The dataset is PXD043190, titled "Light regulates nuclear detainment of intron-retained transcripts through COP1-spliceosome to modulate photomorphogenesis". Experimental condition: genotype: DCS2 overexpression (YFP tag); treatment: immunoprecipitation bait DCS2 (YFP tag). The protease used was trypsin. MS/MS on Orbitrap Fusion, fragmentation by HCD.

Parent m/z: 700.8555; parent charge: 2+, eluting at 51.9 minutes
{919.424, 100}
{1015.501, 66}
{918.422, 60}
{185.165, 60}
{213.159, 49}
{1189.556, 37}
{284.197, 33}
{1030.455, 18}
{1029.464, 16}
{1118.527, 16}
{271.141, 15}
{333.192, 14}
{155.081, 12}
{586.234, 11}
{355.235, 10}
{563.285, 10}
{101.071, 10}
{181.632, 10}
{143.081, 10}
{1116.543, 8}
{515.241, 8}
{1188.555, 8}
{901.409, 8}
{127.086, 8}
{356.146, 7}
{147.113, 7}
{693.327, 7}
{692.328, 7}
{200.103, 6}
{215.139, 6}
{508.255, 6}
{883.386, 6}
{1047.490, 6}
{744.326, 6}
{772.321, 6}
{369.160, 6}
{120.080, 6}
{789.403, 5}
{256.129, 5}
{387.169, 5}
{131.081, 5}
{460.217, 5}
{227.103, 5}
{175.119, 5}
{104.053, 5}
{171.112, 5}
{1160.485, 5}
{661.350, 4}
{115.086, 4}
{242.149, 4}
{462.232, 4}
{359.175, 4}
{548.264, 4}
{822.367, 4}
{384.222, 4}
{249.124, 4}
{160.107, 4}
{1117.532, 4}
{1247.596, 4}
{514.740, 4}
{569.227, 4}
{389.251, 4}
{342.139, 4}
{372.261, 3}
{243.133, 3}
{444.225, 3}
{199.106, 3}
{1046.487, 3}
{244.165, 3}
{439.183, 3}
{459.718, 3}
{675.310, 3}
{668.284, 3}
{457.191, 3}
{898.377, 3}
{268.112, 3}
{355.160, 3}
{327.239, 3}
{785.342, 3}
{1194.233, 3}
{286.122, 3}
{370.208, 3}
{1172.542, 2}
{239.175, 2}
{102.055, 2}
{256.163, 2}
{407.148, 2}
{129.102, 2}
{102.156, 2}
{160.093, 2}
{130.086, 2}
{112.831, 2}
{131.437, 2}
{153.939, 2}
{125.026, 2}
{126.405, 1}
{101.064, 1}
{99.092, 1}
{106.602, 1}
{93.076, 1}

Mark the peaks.
147.113 [y1 +K], 333.192 [y2 +W], 462.232 [y3 +E], 563.285 [y4 +T], 692.328 [y5 +E], 918.422 [y7 +PE], 459.718 [y7^2], 1046.487 [y8 +Q], 1117.532 [y9 +A], 1188.555 [y10 +A], 213.159 [b2 +LV], 284.197 [b3 +A], 355.235 [b4 +A], 129.102 [y1-H2O], 130.086 [y1-NH3], 444.225 [y3-H2O], 675.310 [y5-NH3], 901.409 [y7-NH3], 1029.464 [y8-NH3], 514.740 [y8-H2O^2], 185.165 [a2], 327.239 [a4], 242.149 [int(VAA)], 271.141 [int(AAQ)], 355.160 [int(QPE)], 356.146 [int(PEE)], 370.208 [int(VAAQ)], 457.191 [int(PEET)], 586.234 [int(PEETE)], 772.321 [int(PEETEW)], 101.071 [Imm-Q], 102.055 [Imm-E]

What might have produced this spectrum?
LVAAQPEETEWK, probability 99%

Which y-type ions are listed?
y1, y2, y3, y4, y5, y7, y8, y9 and y10.

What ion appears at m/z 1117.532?
m/z 1117.532 is assigned as y9, that is, the last 9 residues (AQPEETEWK), charge 1+.

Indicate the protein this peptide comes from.
protein SLOW GREEN 1, chloroplastic (SG1, Q9LS48), residues 144 to 155; the same sequence is also encoded elsewhere (other genes: 1).